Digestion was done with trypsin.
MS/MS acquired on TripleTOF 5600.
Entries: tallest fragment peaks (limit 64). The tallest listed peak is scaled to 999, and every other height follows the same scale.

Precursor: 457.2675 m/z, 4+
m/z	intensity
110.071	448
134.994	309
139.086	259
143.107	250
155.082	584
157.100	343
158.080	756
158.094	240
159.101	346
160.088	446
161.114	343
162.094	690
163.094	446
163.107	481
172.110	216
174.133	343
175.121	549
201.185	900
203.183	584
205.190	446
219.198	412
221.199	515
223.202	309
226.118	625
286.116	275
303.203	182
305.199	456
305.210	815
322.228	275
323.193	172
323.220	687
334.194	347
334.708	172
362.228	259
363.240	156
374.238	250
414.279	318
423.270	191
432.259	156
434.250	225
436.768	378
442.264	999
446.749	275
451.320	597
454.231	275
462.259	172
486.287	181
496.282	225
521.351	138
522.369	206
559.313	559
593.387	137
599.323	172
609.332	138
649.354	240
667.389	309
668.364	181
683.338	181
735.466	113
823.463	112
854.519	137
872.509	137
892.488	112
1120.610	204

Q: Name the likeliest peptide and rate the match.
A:
* (itraq8)-HPQPGAVELAAK(itraq8): 99%

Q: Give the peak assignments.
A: 110.071 imm. H, 305.210 whole tag, 334.194 b3 2+, 414.279 a1, 442.264 b1, 446.749 b6 2+, 451.320 y1, 496.282 b7 2+, 593.387 y3, 667.389 b3, 892.488 b6, 1120.610 b8

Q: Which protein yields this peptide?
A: Dihydroorotase (CAD, A0ABI7X9Q7), residues 2042 to 2053.

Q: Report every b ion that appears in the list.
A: b1, b3, b6, b7 and b8.

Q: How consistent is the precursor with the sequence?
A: Referenced to the computed m/z of 457.2741, the error is -14.3 ppm.

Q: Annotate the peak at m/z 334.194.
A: m/z 334.194 corresponds to b3 2+, i.e. the first 3 residues (HPQ), charge 2+.